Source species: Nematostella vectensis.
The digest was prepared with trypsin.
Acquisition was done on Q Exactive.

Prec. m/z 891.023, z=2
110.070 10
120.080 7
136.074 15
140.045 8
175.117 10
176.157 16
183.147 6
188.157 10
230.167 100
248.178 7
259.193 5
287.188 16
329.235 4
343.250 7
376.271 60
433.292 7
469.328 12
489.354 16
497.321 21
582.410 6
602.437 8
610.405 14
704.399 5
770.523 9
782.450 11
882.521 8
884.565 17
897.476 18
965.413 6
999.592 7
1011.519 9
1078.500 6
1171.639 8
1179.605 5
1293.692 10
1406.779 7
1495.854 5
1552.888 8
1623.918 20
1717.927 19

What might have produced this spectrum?
[TMT6plex]-GPLLGDDGGPALLK[TMT6plex] - confident

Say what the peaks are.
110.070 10 unknown
120.080 7 unknown
136.074 15 unknown
140.045 8 unknown
175.117 10 unknown
176.157 16 unknown
183.147 6 unknown
188.157 10 unknown
230.167 100 cleaved tag
248.178 7 unknown
259.193 5 a(1)
287.188 16 b(1)
329.235 4 unknown
343.250 7 unknown
376.271 60 y(1)
433.292 7 unknown
469.328 12 a(3)
489.354 16 y(2)
497.321 21 b(3)
582.410 6 a(4)
602.437 8 y(3)
610.405 14 b(4)
704.399 5 unknown
770.523 9 y(5)
782.450 11 b(6)
882.521 8 unknown
884.565 17 y(7)
897.476 18 b(7)
965.413 6 unknown
999.592 7 y(8)
1011.519 9 b(9)
1078.500 6 unknown
1171.639 8 y(10)
1179.605 5 b(11)
1293.692 10 unknown
1406.779 7 unknown
1495.854 5 unknown
1552.888 8 unknown
1623.918 20 unknown
1717.927 19 unknown

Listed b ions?
b1, b3, b4, b6, b7, b9 and b11.

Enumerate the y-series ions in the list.
y1, y2, y3, y5, y7, y8 and y10.

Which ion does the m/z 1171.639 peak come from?
The peak at m/z 1171.639 is the ion y(10), which here means the last 10 residues (GDDGGPALLK), charge 1+.